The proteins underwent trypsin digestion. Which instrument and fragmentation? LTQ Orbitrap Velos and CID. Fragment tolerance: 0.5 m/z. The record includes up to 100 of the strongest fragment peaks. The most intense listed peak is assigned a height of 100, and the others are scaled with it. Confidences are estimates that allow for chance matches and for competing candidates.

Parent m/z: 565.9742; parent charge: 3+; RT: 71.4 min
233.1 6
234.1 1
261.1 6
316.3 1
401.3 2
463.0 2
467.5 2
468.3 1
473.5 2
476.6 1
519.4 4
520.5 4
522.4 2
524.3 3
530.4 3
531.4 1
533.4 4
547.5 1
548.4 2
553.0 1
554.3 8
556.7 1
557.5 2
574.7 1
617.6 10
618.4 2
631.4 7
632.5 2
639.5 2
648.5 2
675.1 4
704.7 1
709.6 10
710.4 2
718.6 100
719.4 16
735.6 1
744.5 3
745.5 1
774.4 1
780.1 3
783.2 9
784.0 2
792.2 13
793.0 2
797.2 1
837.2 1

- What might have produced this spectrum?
  LFSDERGFLTELIR (0.99)

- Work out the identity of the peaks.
  * 233.1 = a2
* 261.1 = b2
* 401.3 = y3
* 524.3 = b9-H2O²⁺
* 530.4 = y4
* 531.4 = y4+i
* 533.4 = b9²⁺
* 617.6 = y10²⁺
* 631.4 = y5
* 632.5 = y5+i
* 648.5 = b11²⁺
* 675.1 = y11²⁺
* 709.6 = y12-H2O²⁺
* 718.6 = y12²⁺
* 744.5 = y6
* 745.5 = y6+i
* 783.2 = y13-H2O²⁺
* 792.2 = y13²⁺

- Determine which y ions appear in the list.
  y3, y4, y5, y6, y10, y11, y12 and y13.

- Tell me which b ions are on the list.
  b2, b9 and b11.

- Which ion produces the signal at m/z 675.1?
  The ion y11²⁺ accounts for m/z 675.1: the last 11 residues (DERGFLTELIR), charge 2+.